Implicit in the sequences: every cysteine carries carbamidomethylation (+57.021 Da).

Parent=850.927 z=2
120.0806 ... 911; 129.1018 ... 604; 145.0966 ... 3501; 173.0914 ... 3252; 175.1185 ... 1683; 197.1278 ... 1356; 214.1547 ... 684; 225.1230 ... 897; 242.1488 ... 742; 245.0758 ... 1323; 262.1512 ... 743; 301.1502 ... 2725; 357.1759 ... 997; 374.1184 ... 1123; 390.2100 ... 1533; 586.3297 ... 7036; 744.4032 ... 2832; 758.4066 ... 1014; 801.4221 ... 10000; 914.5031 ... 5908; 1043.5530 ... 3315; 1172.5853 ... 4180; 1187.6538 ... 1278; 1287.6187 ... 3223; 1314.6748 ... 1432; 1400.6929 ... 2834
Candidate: TAQLDEELGGTPVQSR
Confidence: confident, 99%
Modifications: none
Calculated mass: 1699.8377 Da
Intensity explained: 91%
Bond coverage: 12 of 15
From protein: Gelsolin (GSN, P06396)
Organism: Homo sapiens
Measured neutral mass: 1699.839 Da
Termini: one end was not made by the enzyme
Order taken from the database: T1-A2, G10-T11, P12-V13
Assignments: 175.1185 y1, 262.1512 y2, 390.2100 y3, 586.3297 y5, 744.4032 y7, 801.4221 y8, 914.5031 y9, 1043.5530 y10, 1172.5853 y11, 1287.6187 y12, 1400.6929 y13, 173.0914 b2, 301.1502 b3, 145.0966 a2, 197.1278 int. PV, 214.1547 int. QL-CO, 242.1488 int. QL, 245.0758 int. DE, 357.1759 int. QLD, 374.1184 int. DEE

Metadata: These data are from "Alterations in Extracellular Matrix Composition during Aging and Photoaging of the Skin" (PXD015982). Biological source: Homo sapiens. Proteolysis was carried out with trypsin. Recorded on LTQ Orbitrap Velos.